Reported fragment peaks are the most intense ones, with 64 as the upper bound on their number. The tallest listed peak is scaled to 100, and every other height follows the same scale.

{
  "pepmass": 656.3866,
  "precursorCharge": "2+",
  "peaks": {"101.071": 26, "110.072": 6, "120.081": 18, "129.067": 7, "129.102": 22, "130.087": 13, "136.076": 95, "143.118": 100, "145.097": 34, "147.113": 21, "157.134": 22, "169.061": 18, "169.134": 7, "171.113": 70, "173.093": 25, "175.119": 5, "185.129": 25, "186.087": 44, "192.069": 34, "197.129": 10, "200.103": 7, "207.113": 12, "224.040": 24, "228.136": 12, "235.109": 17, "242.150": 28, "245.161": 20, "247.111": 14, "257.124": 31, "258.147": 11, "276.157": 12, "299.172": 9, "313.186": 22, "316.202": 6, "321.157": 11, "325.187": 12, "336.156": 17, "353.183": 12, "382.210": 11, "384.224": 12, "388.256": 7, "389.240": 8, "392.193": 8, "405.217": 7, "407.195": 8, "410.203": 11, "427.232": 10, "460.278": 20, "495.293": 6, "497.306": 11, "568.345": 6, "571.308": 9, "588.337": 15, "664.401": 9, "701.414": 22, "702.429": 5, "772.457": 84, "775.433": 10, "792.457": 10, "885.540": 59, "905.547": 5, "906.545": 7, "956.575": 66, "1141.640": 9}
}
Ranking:
1) GLGQAIALQALEK (0.99)
Calculated mass: 1310.7558 Da
Mass error: +2.2 ppm
Bonds covered: 11 of 12
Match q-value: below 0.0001
Source protein: Benzil reductase ((S)-benzoin forming) (yueD, O32099)
Species: Bacillus subtilis
Precursor neutral mass: 1310.759 Da
Peak assignments: 143.118: a2; 772.457: y7; 171.113: b2; 956.575: y9; 885.540: y8; 186.087: internal GQ; 257.124: internal GQA; 242.150: internal LQ; 101.071: immonium Q; 185.129: internal AI; 313.186: internal QAI; 157.134: internal AI-CO; 701.414: y6; 129.102: y1-H2O; 147.113: y1; 460.278: y4; 588.337: y5; 130.087: y1-NH3; 276.157: y2; 384.224: internal QAIA; 228.136: b3; 410.203: b5-NH3; 258.147: y2-H2O; 427.232: b5; 299.172: internal LGQ; 571.308: y5-NH3; 389.240: y3; 200.103: internal QA

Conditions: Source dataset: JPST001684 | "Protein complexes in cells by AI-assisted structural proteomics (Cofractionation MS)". The sample material stems from Bacillus subtilis subsp. subtilis str. 168. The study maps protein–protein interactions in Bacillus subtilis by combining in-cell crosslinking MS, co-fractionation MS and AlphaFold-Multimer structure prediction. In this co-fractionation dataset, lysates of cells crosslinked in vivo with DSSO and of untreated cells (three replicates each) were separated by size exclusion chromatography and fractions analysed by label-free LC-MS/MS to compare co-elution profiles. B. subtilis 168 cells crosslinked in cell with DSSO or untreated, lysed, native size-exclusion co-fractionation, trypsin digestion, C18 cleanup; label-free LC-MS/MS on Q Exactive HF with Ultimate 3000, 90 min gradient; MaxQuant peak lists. Sample details: strain: 168. The protease here was trypsin.